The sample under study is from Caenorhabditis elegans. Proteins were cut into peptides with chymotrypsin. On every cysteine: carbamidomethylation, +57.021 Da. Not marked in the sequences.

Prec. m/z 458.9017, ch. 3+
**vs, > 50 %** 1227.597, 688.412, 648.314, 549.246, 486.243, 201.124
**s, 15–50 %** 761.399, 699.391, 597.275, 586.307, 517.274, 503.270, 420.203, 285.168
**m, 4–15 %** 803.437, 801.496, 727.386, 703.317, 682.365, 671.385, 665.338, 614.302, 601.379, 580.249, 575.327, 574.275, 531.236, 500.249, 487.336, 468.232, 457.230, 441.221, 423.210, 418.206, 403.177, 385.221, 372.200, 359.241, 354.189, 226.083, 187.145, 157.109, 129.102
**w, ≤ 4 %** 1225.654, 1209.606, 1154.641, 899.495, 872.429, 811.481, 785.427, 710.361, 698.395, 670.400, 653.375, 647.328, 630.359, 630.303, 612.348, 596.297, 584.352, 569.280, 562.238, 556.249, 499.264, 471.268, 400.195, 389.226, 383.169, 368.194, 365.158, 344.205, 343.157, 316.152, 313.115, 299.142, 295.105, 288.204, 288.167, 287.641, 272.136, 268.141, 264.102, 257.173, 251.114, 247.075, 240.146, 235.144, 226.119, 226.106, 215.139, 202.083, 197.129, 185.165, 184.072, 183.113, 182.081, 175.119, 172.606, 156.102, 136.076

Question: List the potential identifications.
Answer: RQSNQLVERNM (0.99)

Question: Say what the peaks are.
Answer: 247.08 y2-NH3, 257.17 a2, 264.10 y2, 268.14 b2-NH3, 285.17 b2, 299.14 b5-NH3²⁺, 316.15 y5-NH3²⁺, 344.21 a3, 354.19 b3-H2O, 372.20 b3, 385.22 internal-VER, 400.20 internal-ERN, 403.18 y3-NH3, 420.20 y3, 468.23 b4-H2O, 486.24 b4, 499.26 internal-VERN, 531.24 y4-H2O, 549.25 y4, 586.31 a5, 596.30 b5-H2O, 597.28 b5-NH3, 614.30 b5, 630.30 y5-H2O, 648.31 y5, 699.39 a6, 710.36 b6-NH3, 727.39 b6, 761.40 y6, 872.43 y7-NH3

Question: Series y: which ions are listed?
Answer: y2, y3, y4, y5 and y6.